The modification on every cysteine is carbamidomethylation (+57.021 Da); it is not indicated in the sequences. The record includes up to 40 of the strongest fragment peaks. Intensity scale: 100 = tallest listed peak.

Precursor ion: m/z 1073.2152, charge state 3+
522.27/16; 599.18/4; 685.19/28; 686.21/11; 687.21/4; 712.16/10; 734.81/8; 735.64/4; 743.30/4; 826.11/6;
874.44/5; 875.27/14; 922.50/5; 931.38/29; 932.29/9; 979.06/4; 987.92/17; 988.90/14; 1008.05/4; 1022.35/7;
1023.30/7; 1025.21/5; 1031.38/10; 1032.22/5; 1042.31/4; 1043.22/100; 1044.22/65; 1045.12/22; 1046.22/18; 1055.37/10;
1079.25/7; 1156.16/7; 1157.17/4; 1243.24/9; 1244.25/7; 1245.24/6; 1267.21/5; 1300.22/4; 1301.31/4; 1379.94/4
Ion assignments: {"1043.22": "y11", "1044.22": "y11 isotope", "931.38": "b17++", "685.19": "y7", "987.92": "b18++", "522.27": "y11++", "875.27": "b16++", "686.21": "y7 isotope", "1031.38": "b19++", "712.16": "b7", "1243.24": "y13", "1244.25": "y13 isotope", "1022.35": "b19-H2O++", "826.11": "b8", "1025.21": "y11-H2O", "1300.22": "b12", "1301.31": "b12 isotope", "599.18": "b6"}
Leading candidate: LVADSLINDCAQSVFDLISLPGGM(+15.99)PGAATLR
Estimated confidence: 0.90
Chemical formula: C139H229N37O46S2 | Explained intensity: 68% | Bonds covered: 10 of 30 | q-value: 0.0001 | Order not shown by the fragments: L1-L6, D9-Q12, S13-D16, P21-M24, P25-R31

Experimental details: For digestion, trypsin was used. The spectra were recorded with CID fragmentation. The fragment scans are low resolution (about ±0.5 m/z).